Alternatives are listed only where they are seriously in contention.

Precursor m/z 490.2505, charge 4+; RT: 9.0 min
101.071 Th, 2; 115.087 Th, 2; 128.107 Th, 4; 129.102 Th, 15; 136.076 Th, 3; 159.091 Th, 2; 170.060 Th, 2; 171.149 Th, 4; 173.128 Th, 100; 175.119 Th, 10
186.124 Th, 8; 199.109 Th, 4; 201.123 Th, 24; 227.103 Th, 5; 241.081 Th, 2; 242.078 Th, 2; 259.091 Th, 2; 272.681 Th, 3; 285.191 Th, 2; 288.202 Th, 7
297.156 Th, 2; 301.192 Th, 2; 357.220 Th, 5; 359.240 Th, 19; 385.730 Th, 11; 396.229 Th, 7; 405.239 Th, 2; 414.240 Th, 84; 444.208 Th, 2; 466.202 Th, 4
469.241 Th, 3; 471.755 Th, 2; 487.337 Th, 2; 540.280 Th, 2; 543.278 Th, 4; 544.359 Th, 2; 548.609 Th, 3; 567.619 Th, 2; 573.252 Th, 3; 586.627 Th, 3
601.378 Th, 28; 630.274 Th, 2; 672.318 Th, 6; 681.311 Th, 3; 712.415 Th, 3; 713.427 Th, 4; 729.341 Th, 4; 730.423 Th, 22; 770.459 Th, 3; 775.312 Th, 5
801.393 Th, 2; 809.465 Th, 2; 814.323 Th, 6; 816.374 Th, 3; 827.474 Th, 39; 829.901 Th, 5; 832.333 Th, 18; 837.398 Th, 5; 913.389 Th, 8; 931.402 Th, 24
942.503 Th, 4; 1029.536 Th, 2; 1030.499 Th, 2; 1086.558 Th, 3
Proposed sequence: TVVGKEEEGSDPEK[GG]ALR, high
Precursor error: -1.2 ppm; Share of listed intensity explained: 69%; Protein's organism: Mus musculus; Measured neutral mass: 1956.973 Da
Assigned peaks:
101.071 Th, 2 <none>; 115.087 Th, 2 <none>; 128.107 Th, 4 <none>; 129.102 Th, 15 <none>; 136.076 Th, 3 <none>; 159.091 Th, 2 <none>; 170.060 Th, 2 <none>; 171.149 Th, 4 <none>; 173.128 Th, 100 <a2>; 175.119 Th, 10 <y1>
186.124 Th, 8 <internal GK>; 199.109 Th, 4 <internal PE-CO>; 201.123 Th, 24 <b2>; 227.103 Th, 5 <internal PE>; 241.081 Th, 2 <internal EE-H2O>; 242.078 Th, 2 <none>; 259.091 Th, 2 <internal EE>; 272.681 Th, 3 <none>; 285.191 Th, 2 <internal VGK>; 288.202 Th, 7 <y2>
297.156 Th, 2 <none>; 301.192 Th, 2 <y4(2+)>; 357.220 Th, 5 <none>; 359.240 Th, 19 <y3>; 385.730 Th, 11 <none>; 396.229 Th, 7 <none>; 405.239 Th, 2 <y6-H2O(2+)>; 414.240 Th, 84 <y6(2+)>; 444.208 Th, 2 <internal GKEE>; 466.202 Th, 4 <none>
469.241 Th, 3 <internal PEK[GG]>; 471.755 Th, 2 <y7(2+)>; 487.337 Th, 2 <none>; 540.280 Th, 2 <internal PEK[GG]A>; 543.278 Th, 4 <none>; 544.359 Th, 2 <none>; 548.609 Th, 3 <none>; 567.619 Th, 2 <none>; 573.252 Th, 3 <none>; 586.627 Th, 3 <y15(3+)>
601.378 Th, 28 <y4>; 630.274 Th, 2 <none>; 672.318 Th, 6 <none>; 681.311 Th, 3 <none>; 712.415 Th, 3 <y5-H2O>; 713.427 Th, 4 <none>; 729.341 Th, 4 <none>; 730.423 Th, 22 <y5>; 770.459 Th, 3 <none>; 775.312 Th, 5 <none>
801.393 Th, 2 <y13(2+)>; 809.465 Th, 2 <y6-H2O>; 814.323 Th, 6 <none>; 816.374 Th, 3 <none>; 827.474 Th, 39 <y6>; 829.901 Th, 5 <y14(2+)>; 832.333 Th, 18 <none>; 837.398 Th, 5 <none>; 913.389 Th, 8 <none>; 931.402 Th, 24 <none>
942.503 Th, 4 <y7>; 1029.536 Th, 2 <y8>; 1030.499 Th, 2 <none>; 1086.558 Th, 3 <y9>

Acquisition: Biological source: Mus musculus. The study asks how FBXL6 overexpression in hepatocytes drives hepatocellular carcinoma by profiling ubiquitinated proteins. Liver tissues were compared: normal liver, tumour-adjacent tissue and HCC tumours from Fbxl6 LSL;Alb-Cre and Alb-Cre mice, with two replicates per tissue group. The peptides result from digestion with trypsin. Fragment spectra were generated by HCD and measured on Orbitrap Fusion.